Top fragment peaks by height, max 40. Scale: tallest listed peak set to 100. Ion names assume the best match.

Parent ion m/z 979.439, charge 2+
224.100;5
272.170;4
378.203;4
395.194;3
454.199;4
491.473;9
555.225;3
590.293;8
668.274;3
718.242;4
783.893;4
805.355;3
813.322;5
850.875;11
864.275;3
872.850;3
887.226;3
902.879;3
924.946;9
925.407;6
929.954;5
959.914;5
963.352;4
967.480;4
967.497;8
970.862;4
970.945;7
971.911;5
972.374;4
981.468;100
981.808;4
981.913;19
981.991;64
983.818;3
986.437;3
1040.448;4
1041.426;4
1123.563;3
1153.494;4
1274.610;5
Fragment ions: 272.170 y2 +PR; 805.355 y7; 1274.610 y11; 850.875 y14++ +HC[+57.0215]E; 395.194 b4; 555.225 b5 +C[+57.0215]; 925.407 b8 +EQL; 1040.448 b9 +D; 454.199 b8-H2O++; 970.945 precursor-NH3++
Leading candidate: LGSHC[+57.0215]EQLDITDSTEPR (strong)
PTMs: carbamidomethylation on C5; Elemental formula: C79H128N24O32S; Explained intensity: 14%; Backbone bonds with an ion: 8 of 16; Observed mass: 1956.863 Da

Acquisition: Recorded for this sample: organism: Macaca fascicularis; material: sperm. Proteolysis was carried out with trypsin. Acquisition was done on timsTOF Pro.